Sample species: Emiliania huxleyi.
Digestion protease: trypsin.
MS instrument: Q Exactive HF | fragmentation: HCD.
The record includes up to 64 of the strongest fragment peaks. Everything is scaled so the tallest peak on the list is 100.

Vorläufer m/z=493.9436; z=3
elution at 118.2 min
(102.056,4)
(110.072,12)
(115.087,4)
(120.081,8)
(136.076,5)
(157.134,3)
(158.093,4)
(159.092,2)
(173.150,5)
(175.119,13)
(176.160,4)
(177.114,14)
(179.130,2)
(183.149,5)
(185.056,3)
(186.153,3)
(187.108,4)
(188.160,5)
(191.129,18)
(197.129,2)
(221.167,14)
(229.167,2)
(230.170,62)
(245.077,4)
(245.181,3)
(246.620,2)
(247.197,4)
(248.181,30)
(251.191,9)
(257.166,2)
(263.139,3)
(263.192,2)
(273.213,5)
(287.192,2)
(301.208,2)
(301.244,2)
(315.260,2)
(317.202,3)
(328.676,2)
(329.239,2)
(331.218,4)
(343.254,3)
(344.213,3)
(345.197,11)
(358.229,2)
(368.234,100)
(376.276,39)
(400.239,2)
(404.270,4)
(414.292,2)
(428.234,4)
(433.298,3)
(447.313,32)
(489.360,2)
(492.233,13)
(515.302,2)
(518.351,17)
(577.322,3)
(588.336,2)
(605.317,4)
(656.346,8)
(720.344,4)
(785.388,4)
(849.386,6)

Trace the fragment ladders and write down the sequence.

The 3+ precursor ion, m/z 493.9436, has neutral mass 1478.809 Da.

From a start of water plus a proton (19.018), the y ions read from the C-terminal end:
y1 376.276: +357.258 = K(+229.16)
y2 447.313: +71.037 = A
y3 518.351: +71.038 = A
Final y -> MH+: 961.47 = unidentified residues

b series, read from the N-terminus, starting from a proton (1.007):
b1 345.197: +344.190 = D with the terminal +229.16
b2 492.233: +147.036 = M(+15.99)
b3 605.317: +113.084 = L/I
b4 720.344: +115.027 = D
b5 849.386: +129.042 = E

From b 849.386, y 518.351 and the neutral mass: 113.09 = L/I

It matches (tmt)-DM(ox)LDELAAK(tmt), which is 1478.806 Da by calculation. Caveat: nothing in these steps tells L from I.

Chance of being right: 99%
Identified fragments: 376.276 (y1 +K(tmt)) | 447.313 (y2 +A) | 518.351 (y3 +A) | 345.197 (b1 +(tmt)-D) | 492.233 (b2 +M(ox)) | 605.317 (b3 +L) | 720.344 (b4 +D) | 849.386 (b5 +E) | 428.234 (b2-CH4SO) | 656.346 (b4-CH4SO) | 785.388 (b5-CH4SO) | 317.202 (a1) | 577.322 (a3) | 102.056 (imm(E)) | 230.170 (tag ion)